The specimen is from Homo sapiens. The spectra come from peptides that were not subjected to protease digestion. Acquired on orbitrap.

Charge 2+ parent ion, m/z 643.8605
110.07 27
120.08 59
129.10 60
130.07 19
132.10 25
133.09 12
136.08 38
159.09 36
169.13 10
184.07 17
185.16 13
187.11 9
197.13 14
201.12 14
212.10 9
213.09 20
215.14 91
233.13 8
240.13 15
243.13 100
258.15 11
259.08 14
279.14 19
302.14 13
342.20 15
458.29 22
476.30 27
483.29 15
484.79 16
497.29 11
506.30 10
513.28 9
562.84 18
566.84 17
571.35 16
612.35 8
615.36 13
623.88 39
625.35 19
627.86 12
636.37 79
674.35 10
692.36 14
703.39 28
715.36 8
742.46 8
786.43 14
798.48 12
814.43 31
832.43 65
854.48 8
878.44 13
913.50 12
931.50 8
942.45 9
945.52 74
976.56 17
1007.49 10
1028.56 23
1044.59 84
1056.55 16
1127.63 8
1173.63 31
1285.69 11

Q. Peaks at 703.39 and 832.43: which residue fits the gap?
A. With a residue mass of 129.04, glutamate (E) matches the gap of 129.04.

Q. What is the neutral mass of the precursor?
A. Computed: 1285.706 Da. Method: (m/z − 1.00728) × 2.

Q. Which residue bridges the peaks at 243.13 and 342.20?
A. Taking the difference yields 99.07, in agreement with valine (V), residue mass 99.07.

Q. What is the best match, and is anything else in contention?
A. IEVIENRMAVL (prob. 99%)

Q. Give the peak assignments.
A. 132.10 is y1; 703.39 is y6; 832.43 is y7; 945.52 is y8; 1044.59 is y9; 1173.63 is y10; 243.13 is b2; 342.20 is b3; 854.48 is b7; 1056.55 is b9; 814.43 is y7-H2O; 215.14 is a2; 1028.56 is a9; 513.28 is int(IENR)

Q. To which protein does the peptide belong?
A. Nuclear autoantigenic sperm protein (NASP, P49321), residues 611 to 621.

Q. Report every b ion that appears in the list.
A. b2, b3, b7 and b9.

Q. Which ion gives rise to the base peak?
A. m/z: 243.13 | Ion: b2 | Description: the first 2 residues (IE), charge 1+